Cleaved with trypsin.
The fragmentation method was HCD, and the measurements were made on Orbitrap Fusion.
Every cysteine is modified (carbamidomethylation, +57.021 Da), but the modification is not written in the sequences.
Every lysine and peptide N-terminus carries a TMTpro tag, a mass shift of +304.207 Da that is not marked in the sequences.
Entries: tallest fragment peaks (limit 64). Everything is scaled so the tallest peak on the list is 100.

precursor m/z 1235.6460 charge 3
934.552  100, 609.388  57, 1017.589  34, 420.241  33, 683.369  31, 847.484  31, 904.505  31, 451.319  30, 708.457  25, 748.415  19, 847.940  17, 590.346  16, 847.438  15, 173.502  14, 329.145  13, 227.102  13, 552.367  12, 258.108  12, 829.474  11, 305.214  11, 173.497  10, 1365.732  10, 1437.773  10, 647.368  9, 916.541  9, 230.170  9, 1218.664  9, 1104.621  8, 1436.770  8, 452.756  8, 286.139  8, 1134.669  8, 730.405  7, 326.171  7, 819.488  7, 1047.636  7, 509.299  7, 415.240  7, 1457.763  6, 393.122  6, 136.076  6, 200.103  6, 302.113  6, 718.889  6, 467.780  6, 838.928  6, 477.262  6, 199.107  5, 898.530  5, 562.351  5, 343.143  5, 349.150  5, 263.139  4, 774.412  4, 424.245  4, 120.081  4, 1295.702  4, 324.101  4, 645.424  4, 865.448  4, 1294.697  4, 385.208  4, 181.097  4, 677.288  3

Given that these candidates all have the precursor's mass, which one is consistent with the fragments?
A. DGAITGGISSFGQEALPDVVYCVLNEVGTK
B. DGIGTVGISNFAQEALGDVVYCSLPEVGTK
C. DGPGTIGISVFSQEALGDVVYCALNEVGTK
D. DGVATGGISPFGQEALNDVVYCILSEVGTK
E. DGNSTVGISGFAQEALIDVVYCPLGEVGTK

Result: B, DGIGTVGISNFAQEALGDVVYCSLPEVGTK. Match counts for b and y ions: 6 for A, 22 for B, 7 for C, 8 for D and 6 for E.

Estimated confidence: 99%
Annotation:
934.552 → y6
609.388 → y3
1017.589 → b8
420.241 → b1
847.484 → b6
904.505 → b7
451.319 → y1
708.457 → y4
748.415 → b5
590.346 → b3
329.145 → internal AQE
227.102 → internal PE
552.367 → y2
258.108 → internal QE
829.474 → b6-H2O
305.214 → whole tag
1365.732 → b11
1437.773 → b12 iso1
647.368 → b4
916.541 → y6-H2O
1218.664 → b10
1104.621 → b9
1436.770 → b12
286.139 → internal LGD
1134.669 → y8
730.405 → b5-H2O
326.171 → internal PEV
819.488 → y5-H2O
1047.636 → y7
1457.763 → y10
136.076 → immonium Y
200.103 → internal AQ
467.780 → y6++
477.262 → b2
199.107 → internal PE-CO
562.351 → a3
349.150 → internal SNF
263.139 → internal VY
120.081 → immonium F
1295.702 → y9 iso1
324.101 → internal YC
1294.697 → y9
385.208 → internal LGDV